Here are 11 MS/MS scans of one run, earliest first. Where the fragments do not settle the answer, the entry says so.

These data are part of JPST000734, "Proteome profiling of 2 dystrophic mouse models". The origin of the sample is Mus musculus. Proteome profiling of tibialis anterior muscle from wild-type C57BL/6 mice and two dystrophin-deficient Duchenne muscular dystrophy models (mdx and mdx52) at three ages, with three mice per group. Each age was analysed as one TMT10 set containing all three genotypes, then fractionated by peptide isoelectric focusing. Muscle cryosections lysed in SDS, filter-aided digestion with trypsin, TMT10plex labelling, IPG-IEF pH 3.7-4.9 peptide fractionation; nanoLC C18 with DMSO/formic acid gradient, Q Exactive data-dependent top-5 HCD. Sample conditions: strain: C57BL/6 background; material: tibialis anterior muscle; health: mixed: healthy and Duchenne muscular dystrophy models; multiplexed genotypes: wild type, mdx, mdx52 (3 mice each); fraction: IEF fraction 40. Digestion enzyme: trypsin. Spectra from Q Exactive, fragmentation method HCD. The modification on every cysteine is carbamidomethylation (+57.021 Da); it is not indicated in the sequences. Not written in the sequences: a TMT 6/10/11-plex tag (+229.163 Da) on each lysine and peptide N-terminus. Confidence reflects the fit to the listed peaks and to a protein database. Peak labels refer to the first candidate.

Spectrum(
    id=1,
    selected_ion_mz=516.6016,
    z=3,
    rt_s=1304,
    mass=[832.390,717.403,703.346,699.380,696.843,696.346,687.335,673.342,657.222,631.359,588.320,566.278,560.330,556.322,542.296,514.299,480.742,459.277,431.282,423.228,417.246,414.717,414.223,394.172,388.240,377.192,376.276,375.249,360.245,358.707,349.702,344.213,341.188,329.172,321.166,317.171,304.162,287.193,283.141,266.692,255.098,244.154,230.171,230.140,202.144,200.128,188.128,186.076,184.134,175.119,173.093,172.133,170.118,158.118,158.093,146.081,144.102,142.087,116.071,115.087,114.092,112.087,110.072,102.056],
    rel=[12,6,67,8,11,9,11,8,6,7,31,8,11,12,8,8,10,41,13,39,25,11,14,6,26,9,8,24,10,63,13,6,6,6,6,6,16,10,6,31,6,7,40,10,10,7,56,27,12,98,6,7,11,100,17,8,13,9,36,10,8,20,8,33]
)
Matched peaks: 175.119: y1 +R; 304.162: y2 +E; 417.246: y3 +L; 358.707: y5(2+) +E(me)R; 423.228: y6(2+) +E; 480.742: y7(2+) +D; 287.193: b1 +G; 388.240: b2 +T; 459.277: b3 +A; 588.320: b4 +E; 703.346: b5 +D; 832.390: b6 +E; 566.278: b8(2+) +E(me)R; 158.093: y1-NH3; 556.322: y4-NH3; 699.380: y5-NH3; 349.702: y5-H2O(2+); 414.223: y6-H2O(2+); 414.717: y6-NH3(2+); 360.245: a2; 431.282: a3; 173.093: int TA; 542.296: int EE(me)RL; 102.056: E immonium; 112.087: R-NH3 immonium; 230.171: intact tag
Proposed sequence: GTAEDEE(me)RLER - 0.85
PTMs: methylation on E7
Elemental formula: C60[13C]4H107N18[15N]O25
Error: +2.6 ppm
From protein: Carnosine N-methyltransferase (Carnmt1, Q80UY1)
Position in protein: 44-54

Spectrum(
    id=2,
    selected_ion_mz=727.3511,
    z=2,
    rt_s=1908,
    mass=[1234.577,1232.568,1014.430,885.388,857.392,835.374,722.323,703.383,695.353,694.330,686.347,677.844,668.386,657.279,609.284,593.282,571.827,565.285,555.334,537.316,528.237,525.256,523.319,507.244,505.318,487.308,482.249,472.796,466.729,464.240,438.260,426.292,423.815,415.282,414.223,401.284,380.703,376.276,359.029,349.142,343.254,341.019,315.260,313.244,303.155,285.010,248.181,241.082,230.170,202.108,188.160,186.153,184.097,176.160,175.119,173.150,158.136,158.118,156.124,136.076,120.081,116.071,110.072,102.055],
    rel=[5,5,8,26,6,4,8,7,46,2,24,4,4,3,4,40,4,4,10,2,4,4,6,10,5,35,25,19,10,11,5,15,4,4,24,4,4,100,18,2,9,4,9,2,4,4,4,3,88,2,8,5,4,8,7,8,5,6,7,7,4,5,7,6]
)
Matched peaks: 376.276: y1 +K; 505.318: y2 +E; 668.386: y3 +Y; 343.254: b1 +L; 657.279: b3 +M(ox)E(ca); 487.308: y2-H2O; 426.292: b2-CH4SO; 593.282: b3-CH4SO; 722.323: b4-CH4SO; 885.388: b5-CH4SO; 1014.430: b6-CH4SO; 315.260: a1; 695.353: precursor-CH4SO(2+); 102.055: E immonium; 136.076: Y immonium; 230.170: intact tag
Proposed sequence: LM(ox)EEYEK with a calcium ion in place of two protons (+37.947 Da); the site is not settled - 0.90
From protein: Alpha-actinin-3 (Actn3, O88990)
Position in protein: 288-294

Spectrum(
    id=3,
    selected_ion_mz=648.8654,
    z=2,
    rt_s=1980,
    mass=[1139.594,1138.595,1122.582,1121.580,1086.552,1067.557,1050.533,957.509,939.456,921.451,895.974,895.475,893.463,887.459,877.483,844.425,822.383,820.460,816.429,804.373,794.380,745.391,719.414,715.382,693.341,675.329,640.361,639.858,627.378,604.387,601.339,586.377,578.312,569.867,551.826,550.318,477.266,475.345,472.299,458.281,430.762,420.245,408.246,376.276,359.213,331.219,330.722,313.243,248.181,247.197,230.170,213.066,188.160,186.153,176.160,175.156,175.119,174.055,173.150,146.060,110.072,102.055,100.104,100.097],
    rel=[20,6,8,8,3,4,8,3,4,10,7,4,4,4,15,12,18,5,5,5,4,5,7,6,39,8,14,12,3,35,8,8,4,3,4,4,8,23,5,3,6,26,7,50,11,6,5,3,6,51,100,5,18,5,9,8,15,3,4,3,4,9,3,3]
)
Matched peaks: 376.276: y1 +K; 475.345: y2 +V; 604.387: y3 +E; 719.414: y4 +D; 820.460: y5 +T; 877.483: y6 +G; 420.245: b1 +W(kyn); 477.266: b2 +G; 578.312: b3 +T; 693.341: b4 +D; 822.383: b5 +E; 921.451: b6 +V; 586.377: y3-H2O; 675.329: b4-H2O; 804.373: b5-H2O; 550.318: a3; 893.463: a6; 639.858: precursor-H2O(2+); 102.055: E immonium; 230.170: intact tag; 640.361: precursor-H2O(2+) iso1
Proposed sequence: W(kyn)GTDEVK - 0.90
PTMs: oxidation to kynurenine on W1
Elemental formula: C52[13C]8H95N11[15N]2O18
Error: +2.7 ppm
From protein: Annexin A4 (Anxa4, P97429)
Position in protein: 186-192

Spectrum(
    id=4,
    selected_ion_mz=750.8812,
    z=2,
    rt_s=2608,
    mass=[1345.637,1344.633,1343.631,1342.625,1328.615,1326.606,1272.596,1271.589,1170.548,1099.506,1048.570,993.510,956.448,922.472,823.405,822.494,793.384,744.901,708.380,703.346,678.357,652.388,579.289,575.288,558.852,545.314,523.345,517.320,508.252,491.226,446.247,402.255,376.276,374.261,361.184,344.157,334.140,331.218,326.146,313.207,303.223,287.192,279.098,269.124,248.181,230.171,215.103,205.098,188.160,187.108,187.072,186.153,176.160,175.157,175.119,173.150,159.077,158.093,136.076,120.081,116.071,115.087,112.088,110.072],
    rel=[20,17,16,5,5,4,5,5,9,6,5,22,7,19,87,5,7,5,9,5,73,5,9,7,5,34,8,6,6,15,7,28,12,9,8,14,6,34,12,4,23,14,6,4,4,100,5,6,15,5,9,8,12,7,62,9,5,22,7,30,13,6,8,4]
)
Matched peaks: 175.119: y1 +R; 361.184: y3 +GE; 508.252: y4 +F; 579.289: y5 +A; 678.357: y6 +V; 793.384: y7 +D; 956.448: y8 +Y; 1099.506: y9 +E(me); 1170.548: y10 +A; 331.218: b1 +T; 402.255: b2 +A; 545.314: b3 +E(me); 708.380: b4 +Y; 823.405: b5 +D; 922.472: b6 +V; 993.510: b7 +A; 158.093: y1-NH3; 344.157: y3-NH3; 491.226: y4-NH3; 303.223: a1; 374.261: a2; 517.320: a3; 159.077: int GE-CO; 187.072: int GE; 187.108: int AE(me)-CO; 205.098: int FG; 215.103: int AE(me); 279.098: int YD; 334.140: int FGE; 112.088: R-NH3 immonium; 120.081: F immonium; 136.076: Y immonium; 230.171: intact tag
Proposed sequence: TAE(me)YDVAFGER - 0.90
PTMs: methylation on E3
Elemental formula: C64[13C]4H102N15[15N]O22
Error: +1.3 ppm
From protein: Collagen alpha-1(VI) chain (Col6a1, Q04857)
Position in protein: 988-998

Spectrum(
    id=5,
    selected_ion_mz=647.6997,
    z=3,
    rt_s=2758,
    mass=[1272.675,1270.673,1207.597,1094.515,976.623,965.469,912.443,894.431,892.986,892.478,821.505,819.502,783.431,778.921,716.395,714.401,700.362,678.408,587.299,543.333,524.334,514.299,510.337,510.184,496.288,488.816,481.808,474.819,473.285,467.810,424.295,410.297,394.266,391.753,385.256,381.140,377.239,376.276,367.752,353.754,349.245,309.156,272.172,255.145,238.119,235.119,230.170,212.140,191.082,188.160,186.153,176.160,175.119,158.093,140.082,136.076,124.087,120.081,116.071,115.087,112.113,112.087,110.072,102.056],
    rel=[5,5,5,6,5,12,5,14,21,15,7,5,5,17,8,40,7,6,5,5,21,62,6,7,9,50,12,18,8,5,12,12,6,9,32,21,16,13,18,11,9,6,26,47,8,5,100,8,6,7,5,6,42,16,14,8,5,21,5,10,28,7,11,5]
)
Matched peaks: 175.119: y1 +R; 272.172: y2 +P; 385.256: y3 +L; 514.299: y4 +E; 700.362: y6 +AD; 894.431: y8 +PD(-h2o); 965.469: y9 +A; 1094.515: y10 +E; 1207.597: y11 +L; 377.239: b1 +F; 367.752: b2(2+) +K; 424.295: b3(2+) +L; 976.623: b4 +E; 488.816: b4(2+); 524.334: b5(2+) +A; 714.401: b9(2+); 778.921: b10(2+) +E; 158.093: y1-NH3; 255.145: y2-NH3; 496.288: y4-H2O; 349.245: a1; 381.140: int PD(-h2o)AD; 510.184: int PD(-h2o)ADE; 102.056: E immonium; 112.087: R-NH3 immonium; 120.081: F immonium; 230.170: intact tag
Proposed sequence: FKLEAPD(-h2o)ADELPR - 0.85
PTMs: dehydration on D7
Elemental formula: C83[13C]8H143N19[15N]2O25
Error: -0.0 ppm
From protein: Aconitate hydratase, mitochondrial (Aco2, Q99KI0)
Position in protein: 522-534

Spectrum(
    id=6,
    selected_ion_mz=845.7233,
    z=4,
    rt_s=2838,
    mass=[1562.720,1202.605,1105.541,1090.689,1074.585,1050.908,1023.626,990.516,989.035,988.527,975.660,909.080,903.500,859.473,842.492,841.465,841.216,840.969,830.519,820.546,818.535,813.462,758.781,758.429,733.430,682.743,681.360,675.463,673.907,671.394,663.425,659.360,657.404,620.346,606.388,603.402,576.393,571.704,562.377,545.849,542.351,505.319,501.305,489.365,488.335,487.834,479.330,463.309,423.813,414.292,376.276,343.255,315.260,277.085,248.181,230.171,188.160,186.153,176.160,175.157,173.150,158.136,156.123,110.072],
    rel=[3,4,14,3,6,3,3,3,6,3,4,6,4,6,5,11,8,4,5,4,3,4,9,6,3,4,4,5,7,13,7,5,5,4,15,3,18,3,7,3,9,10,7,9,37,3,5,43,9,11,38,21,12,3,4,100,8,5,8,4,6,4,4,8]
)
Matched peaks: 376.276: y1 +K; 489.365: y2 +L; 423.813: y3(2+) +K; 975.660: y4 +E; 488.335: y4(2+); 1090.689: y5 +D; 545.849: y5(2+); 909.080: y9(2+); 606.388: y9(3+); 682.743: y11(3+) +ND; 758.781: y13(3+) +VE; 903.500: y17(3+); 343.255: b1 +L; 414.292: b2 +A; 542.351: b3 +Q; 671.394: b4 +E; 758.429: b5 +S; 859.473: b6 +T; 990.516: b7 +M; 1105.541: b8 +D; 1562.720: b12; 1202.605: b17(2+); 479.330: y4-H2O(2+); 841.465: b6-H2O; 315.260: a1; 840.969: precursor-H2O(4+); 841.216: precursor-NH3(4+); 230.171: intact tag
Proposed sequence: LAQESTMDVENDKQQLDEKLK at M+1 - 0.99
PTMs: only the fixed ones
Elemental formula: C134[13C]16H252N32[15N]4O48S
From protein: Myosin-1 (Myh1, Q5SX40)
Position in protein: 1068-1088

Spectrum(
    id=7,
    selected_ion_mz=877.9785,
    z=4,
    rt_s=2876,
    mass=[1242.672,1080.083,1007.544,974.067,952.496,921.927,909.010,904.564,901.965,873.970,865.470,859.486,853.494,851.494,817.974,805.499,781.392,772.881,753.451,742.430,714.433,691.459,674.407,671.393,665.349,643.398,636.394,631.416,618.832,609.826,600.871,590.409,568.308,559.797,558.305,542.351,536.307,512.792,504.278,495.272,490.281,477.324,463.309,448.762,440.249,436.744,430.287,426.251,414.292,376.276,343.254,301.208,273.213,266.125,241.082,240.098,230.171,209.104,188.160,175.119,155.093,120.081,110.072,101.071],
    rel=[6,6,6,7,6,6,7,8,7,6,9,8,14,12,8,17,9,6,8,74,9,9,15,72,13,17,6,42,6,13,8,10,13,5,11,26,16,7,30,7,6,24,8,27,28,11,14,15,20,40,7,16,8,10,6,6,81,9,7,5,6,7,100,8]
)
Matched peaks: none made
Proposed sequence: no confident match

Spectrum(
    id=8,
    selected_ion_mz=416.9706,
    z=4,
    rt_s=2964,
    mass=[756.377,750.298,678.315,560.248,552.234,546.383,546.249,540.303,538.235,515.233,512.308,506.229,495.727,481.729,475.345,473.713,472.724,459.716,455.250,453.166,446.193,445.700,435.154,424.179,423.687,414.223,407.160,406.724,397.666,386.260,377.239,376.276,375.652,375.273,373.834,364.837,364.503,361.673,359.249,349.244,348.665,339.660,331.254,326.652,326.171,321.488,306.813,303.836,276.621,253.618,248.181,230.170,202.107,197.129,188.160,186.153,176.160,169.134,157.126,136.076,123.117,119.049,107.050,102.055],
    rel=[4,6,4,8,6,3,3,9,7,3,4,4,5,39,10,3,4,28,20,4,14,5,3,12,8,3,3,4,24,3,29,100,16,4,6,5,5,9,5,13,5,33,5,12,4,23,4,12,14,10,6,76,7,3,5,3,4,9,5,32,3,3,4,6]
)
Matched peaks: 376.276: y1 +K; 475.345: y2 +V; 546.383: y3 +A; 406.724: y5(2+) +VE(ca); 455.250: y6(2+) +P; 377.239: b1 +F; 540.303: b2 +Y; 756.377: b4 +TD; 359.249: y1-NH3; 349.244: a1; 512.308: a2; 435.154: int PVE(ca)A; 136.076: Y immonium; 230.170: intact tag
Proposed sequence: FYTDPVEAVK with a calcium ion in place of two protons (+37.947 Da) (unlocalised) - 0.90
From protein: Succinyl-CoA:3-ketoacid coenzyme A transferase 1, mitochondrial (Oxct1, Q9D0K2)
Position in protein: 42-51

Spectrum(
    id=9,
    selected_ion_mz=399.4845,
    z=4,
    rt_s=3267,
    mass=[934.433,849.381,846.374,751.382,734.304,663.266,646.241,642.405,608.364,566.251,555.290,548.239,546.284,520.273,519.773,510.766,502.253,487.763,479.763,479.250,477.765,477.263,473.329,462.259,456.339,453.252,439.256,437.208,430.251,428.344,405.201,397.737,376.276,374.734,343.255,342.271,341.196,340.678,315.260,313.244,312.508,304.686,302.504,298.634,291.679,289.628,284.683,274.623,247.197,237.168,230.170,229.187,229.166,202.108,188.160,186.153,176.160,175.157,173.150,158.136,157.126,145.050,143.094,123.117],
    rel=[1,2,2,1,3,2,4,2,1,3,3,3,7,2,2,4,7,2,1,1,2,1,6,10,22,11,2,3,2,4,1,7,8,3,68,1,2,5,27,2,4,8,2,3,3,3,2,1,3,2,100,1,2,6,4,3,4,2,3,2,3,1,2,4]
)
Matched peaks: none made
Proposed sequence: no peptide assigned

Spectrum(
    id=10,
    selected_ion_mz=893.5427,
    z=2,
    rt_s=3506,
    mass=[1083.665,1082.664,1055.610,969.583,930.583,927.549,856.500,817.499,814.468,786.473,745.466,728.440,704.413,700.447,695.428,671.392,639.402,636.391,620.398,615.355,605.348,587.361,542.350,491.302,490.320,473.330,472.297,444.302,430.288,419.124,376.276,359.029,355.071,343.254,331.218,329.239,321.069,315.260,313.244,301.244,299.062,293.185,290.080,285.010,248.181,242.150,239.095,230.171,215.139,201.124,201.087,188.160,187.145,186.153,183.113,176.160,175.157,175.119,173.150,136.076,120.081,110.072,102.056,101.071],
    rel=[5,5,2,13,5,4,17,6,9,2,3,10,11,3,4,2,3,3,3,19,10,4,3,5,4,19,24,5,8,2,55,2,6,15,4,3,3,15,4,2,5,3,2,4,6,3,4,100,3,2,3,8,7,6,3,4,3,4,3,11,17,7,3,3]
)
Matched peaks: 376.276: y1 +K; 491.302: y2 +D; 605.348: y3 +N; 704.413: y4 +V; 817.499: y5 +I; 930.583: y6 +L; 343.254: b1 +I; 472.297: b2 +E; 615.355: b3 +E(me); 728.440: b4 +L; 856.500: b5 +Q; 969.583: b6 +L; 1082.664: b7 +I; 315.260: a1; 444.302: a2; 587.361: a3; 700.447: a4; 242.150: int LQ; 101.071: Q immonium; 102.056: E immonium; 230.171: intact tag; 1083.665: b7 iso1
Proposed sequence: IEE(me)LQLIVNDK - 0.90
PTMs: methylation on E3
Elemental formula: C75[13C]8H142N16[15N]2O24
Error: +3.1 ppm
From protein: 26S proteasome regulatory subunit 8 (Psmc5, P62196)
Position in protein: 28-38

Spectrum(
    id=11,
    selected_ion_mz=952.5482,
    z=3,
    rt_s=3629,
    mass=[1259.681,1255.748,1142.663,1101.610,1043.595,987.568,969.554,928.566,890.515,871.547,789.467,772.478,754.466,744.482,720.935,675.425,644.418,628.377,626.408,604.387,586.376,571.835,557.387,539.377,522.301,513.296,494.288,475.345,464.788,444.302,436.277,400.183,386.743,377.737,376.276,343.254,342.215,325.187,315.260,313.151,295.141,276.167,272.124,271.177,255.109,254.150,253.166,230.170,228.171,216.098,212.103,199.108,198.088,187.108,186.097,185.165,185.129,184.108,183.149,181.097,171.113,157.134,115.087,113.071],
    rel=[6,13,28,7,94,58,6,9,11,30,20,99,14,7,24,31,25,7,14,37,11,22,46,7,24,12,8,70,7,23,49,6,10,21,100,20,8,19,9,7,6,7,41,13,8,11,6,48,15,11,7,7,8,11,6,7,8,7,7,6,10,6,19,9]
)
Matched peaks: 376.276: y1 +K; 475.345: y2 +V; 604.387: y3 +E; 675.425: y4 +A; 789.467: y5 +N; 890.515: y6 +T; 987.568: y7 +P; 494.288: y7(2+); 1101.610: y8 +N; 1259.681: y10 +GT; 343.254: b1 +I; 444.302: b2 +T; 557.387: b3 +L; 644.418: b4 +S; 772.478: b5 +Q; 871.547: b6 +V; 928.566: b7 +G; 1043.595: b8 +D; 1142.663: b9 +V; 1255.748: b10 +L; 586.376: y3-H2O; 969.554: y7-H2O; 539.377: b3-H2O; 626.408: b4-H2O; 754.466: b5-H2O; 315.260: a1; 744.482: a5; 157.134: int AL-CO; 171.113: int LG; 181.097: int PT-H2O; 184.108: int NP-CO; 185.129: int AL; 198.088: int SQ-H2O; 199.108: int PT; 212.103: int NP; 216.098: int SQ; 272.124: int VGD; 295.141: int TNP-H2O; 313.151: int TNP; 400.183: int QVGD; 230.170: intact tag
Proposed sequence: ITLSQVGDVLRALGTNPTNAEVK at M+1 - 0.80; alternatively ITLSQVGDVLRALGTN(deam)PTNAEVK - 0.10
Deamidation and a 13C precursor both add about 1 Da.
From protein: Myosin light chain 1/3, skeletal muscle isoform (Myl1, P05977)
Position in protein: 64-86